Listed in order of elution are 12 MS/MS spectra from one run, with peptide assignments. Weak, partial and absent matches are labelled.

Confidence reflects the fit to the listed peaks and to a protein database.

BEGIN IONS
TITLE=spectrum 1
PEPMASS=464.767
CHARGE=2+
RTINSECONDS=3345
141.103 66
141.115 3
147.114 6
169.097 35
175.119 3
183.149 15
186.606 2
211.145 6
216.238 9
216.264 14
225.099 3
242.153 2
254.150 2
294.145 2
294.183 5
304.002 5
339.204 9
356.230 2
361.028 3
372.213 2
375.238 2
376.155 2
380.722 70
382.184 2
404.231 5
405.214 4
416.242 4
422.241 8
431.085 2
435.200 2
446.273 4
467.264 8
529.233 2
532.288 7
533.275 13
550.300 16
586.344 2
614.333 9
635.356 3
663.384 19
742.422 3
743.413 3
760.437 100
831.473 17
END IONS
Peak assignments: y1 +K at 147.114 | y2 +F at 294.183 | y3 +Q at 422.241 | y4 +Q at 550.300 | y5 +L at 663.384 | y6 +P at 760.437 | y6^2 at 380.722 | y7 +A at 831.473 | y7^2 at 416.242 | b2 +PA at 169.097 | b6 at 635.356 | y3-H2O at 404.231 | y3-NH3 at 405.214 | y4-H2O at 532.288 | y4-NH3 at 533.275 | y6-NH3 at 743.413 | y6-NH3^2 at 372.213 | a2 at 141.103 | internal-PL-CO at 183.149 | internal-PL at 211.145 | internal-PLQ at 339.204 | internal-PLQQ at 467.264 | internal-PLQQF at 614.333
Sequence: PAPLQQFK, probability 0.99

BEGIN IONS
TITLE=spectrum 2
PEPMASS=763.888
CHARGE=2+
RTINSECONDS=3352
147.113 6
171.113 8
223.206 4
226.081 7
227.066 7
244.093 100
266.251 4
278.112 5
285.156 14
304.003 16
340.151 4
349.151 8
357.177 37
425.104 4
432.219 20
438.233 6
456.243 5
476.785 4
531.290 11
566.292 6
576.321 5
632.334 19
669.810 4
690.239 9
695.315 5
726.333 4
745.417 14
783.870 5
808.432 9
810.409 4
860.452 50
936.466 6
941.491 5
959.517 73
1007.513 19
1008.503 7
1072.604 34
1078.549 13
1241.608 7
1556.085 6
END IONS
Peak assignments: y1 +K at 147.113 | y3 +YQ at 438.233 | y4 +Q at 566.292 | y7 +QLE at 936.466 | y8 +A at 1007.513 | y9 +A at 1078.549 | y10 +Y at 1241.608 | b2 +VA at 171.113 | b3 +N at 285.156 | y11-NH3^2 at 669.810
Sequence: VANYAAQLEQYQK at M+1, probability 0.99

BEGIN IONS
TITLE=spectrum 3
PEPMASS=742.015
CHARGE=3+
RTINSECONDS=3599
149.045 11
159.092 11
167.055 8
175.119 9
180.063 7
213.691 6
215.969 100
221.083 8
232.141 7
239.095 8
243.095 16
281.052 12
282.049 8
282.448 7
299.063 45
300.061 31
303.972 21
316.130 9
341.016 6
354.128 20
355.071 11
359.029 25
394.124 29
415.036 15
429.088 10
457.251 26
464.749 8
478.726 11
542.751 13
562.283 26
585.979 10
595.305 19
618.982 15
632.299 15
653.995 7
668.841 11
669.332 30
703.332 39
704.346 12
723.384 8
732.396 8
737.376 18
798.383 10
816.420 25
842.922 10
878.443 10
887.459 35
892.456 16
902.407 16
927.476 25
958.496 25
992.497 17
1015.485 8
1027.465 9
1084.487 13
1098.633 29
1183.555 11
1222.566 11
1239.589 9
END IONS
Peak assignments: y1 +R at 175.119 | y2 +G at 232.141 | y4 +PQ at 457.251 | y6 +PD at 669.332 | b6 at 737.376 | b11 at 1239.589 | immonium W at 159.092
Sequence: QLLHMNTESGQWEPDPQGR at M+1, probability 0.90

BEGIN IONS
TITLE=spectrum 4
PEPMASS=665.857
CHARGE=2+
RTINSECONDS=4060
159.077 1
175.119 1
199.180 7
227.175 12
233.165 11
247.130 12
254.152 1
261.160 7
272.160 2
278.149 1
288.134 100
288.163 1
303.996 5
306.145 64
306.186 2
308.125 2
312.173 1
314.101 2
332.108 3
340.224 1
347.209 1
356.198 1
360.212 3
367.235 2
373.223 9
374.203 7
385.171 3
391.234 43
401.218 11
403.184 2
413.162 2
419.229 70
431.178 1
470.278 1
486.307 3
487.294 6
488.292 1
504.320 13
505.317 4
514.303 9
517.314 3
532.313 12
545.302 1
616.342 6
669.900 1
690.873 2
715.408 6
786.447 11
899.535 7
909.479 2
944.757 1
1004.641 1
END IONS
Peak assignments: y1 +R at 175.119 | y4 +ELQ at 545.302 | y5 +A at 616.342 | y6 +V at 715.408 | y7 +A at 786.447 | y8 +L at 899.535 | b3 +ESD at 332.108 | b4 +V at 431.178 | b3-H2O at 314.101 | a4 at 403.184
Sequence: ESDVLAVAELQR at M+1, probability 0.90

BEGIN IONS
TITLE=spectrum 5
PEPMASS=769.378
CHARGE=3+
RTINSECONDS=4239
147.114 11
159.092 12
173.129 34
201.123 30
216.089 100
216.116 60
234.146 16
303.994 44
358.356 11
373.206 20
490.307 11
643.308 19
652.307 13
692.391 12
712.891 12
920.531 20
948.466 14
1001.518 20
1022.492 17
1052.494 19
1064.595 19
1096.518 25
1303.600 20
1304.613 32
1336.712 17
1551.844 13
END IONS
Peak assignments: y1 +K at 147.114 | y4 +PVF at 490.307 | y8 at 948.466 | y11 +PEE at 1303.600 | y11^2 at 652.307 | y18^2 at 1052.494 | b2 +IS at 201.123 | b9 at 1001.518 | y11-H2O^2 at 643.308 | a2 at 173.129 | y11 isotope at 1304.613
Sequence: ISDESLDKIPEEEEEAPVFK at M+2, probability 0.90

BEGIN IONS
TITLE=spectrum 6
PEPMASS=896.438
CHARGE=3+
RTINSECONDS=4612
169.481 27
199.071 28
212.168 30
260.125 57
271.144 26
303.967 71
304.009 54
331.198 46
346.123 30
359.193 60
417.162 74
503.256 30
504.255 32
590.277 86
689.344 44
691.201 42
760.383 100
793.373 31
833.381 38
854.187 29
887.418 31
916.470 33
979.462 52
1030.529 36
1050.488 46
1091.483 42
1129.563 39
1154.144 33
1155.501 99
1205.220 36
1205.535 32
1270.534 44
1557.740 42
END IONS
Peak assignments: y6 at 590.277 | y7 +V at 689.344 | y8 +A at 760.383 | y10 +GV at 916.470 | b3 +DTE at 346.123 | b4 +A at 417.162 | b2-H2O at 199.071
Sequence: DTEAIQEFSGHELVVNGVAVSPDGSK at M+2, probability 0.80; alternatively DTEAIQ(+0.98)EFSGHELVVNGVAVSPDGSK at M+1, probability 0.05
Either deamidation, or the instrument picked a heavier isotope.

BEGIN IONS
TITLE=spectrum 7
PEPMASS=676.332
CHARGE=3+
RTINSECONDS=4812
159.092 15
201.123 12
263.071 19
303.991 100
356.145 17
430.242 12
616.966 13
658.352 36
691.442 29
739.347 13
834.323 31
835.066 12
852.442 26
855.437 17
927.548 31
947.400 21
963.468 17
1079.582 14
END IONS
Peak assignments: y6 at 739.347 | y7 +L at 852.442 | y9 +VQ at 1079.582 | b6 at 834.323 | b7 +L at 947.400 | y8-NH3 at 963.468 | immonium W at 159.092
Sequence: HWFTM(+15.99)DLVQLEYDGKK at M+1, probability 0.85

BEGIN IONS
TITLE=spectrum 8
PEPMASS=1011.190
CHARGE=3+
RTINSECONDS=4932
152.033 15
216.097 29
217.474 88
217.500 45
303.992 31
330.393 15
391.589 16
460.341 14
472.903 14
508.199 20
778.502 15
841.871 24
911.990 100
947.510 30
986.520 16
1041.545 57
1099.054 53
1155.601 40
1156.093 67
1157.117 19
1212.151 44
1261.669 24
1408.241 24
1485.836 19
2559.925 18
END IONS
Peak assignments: y16^2 at 911.990 | y17^2 +A at 947.510 | y19^2 +ST at 1041.545 | y20^2 +D at 1099.054 | y21^2 +L at 1155.601 | y22^2 +L at 1212.151 | y23^2 +V at 1261.669 | b2 +SQ at 216.097 | b4 +YE at 508.199 | y21^2 isotope at 1156.093
Sequence: SQYEVLLDSTAPPIRVEESQQAQEALK at M+2, probability 0.90

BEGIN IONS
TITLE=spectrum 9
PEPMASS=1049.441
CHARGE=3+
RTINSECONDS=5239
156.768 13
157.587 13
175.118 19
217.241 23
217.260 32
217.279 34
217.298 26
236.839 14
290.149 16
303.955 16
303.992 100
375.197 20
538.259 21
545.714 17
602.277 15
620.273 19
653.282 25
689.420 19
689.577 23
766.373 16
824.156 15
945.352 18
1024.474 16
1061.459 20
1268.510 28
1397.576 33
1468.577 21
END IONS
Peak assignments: y1 +R at 175.118 | y3 +AE at 375.197 | y4 +Y at 538.259 | y5 +D at 653.282 | y6 +I at 766.373 | y8 +EE at 1024.474 | y10 +DE at 1268.510 | y11 +E at 1397.576 | y12 +A at 1468.577 | b7 at 620.273 | b7-H2O at 602.277
Sequence: EAGHGPAPDEMLDEDLAEDEEEIDYAER at M+1, probability 0.90

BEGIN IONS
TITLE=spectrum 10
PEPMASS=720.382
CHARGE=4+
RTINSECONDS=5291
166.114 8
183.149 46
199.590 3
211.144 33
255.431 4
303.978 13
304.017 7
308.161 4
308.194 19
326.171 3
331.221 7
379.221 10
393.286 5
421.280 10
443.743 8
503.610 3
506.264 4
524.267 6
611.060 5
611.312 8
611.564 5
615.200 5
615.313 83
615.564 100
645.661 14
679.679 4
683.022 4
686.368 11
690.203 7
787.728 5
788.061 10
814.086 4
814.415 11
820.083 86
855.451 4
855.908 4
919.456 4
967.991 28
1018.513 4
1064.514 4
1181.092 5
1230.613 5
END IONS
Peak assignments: y2 +RR at 331.221 | y2^2 at 166.114 | y6^2 at 379.221 | y7^2 +E at 443.743 | y12^2 at 686.368 | y17^2 at 919.456 | y18^2 +P at 967.991 | y18^3 at 645.661 | y19^2 +T at 1018.513 | y22^2 +PDL at 1181.092 | y22^3 at 787.728 | y23^3 +P at 820.083 | b2 +PL at 211.144 | b3 +P at 308.194 | b4 +I at 421.280 | a2 at 183.149 | a4 at 393.286 | internal-PDL at 326.171 | y22^3 isotope at 788.061
Sequence: PLPIPPDLTPGASNHGISLDEIPTDRR, probability 0.90

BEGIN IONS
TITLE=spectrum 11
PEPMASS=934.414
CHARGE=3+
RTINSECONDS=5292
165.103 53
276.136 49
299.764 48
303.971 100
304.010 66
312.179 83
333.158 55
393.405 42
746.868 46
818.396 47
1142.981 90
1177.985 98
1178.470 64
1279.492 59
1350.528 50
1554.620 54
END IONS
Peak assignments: y2 +HR at 312.179 | y10 at 1279.492 | y11 +A at 1350.528 | y13 +GF at 1554.620 | y21^2 at 1177.985
Sequence: LGFQAATDEEALGFAAC(+57.02)DDLDYDHR at M+1, probability 0.60

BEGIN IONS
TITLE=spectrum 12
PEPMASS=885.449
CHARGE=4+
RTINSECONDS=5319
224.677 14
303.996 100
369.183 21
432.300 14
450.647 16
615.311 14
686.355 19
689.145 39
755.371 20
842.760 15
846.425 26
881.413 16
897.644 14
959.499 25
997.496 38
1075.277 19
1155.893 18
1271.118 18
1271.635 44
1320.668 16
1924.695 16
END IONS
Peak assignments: y7 at 846.425 | y8 +L at 959.499 | y12^2 at 686.355 | b8 at 755.371 | b10 +LE at 997.496 | b8-H2O^2 at 369.183
Sequence: HGTSITASLEPETFKPNLNEPSDLLEAEQIEK at M+1, probability 0.40; alternatively HGTSITASLEPETFKPNLN(+0.98)EPSDLLEAEQIEK, probability 0.10; alternatively HGTSITASLEPETFKPN(+0.98)LNEPSDLLEAEQIEK, probability 0.05
Either deamidation, or the instrument picked a heavier isotope.

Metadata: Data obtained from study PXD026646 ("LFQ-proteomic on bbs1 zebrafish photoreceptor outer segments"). The sample under study is from Danio rerio. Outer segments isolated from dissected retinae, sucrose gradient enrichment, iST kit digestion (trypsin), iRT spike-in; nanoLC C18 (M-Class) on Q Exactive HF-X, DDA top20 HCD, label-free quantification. Sample conditions: material: photoreceptor outer segments (retina); genotype: bbs1 knockout; time: adult, 5 months; extract: sucrose gradient enriched outer segments. Enzyme: trypsin. Ion dissociation was performed by HCD.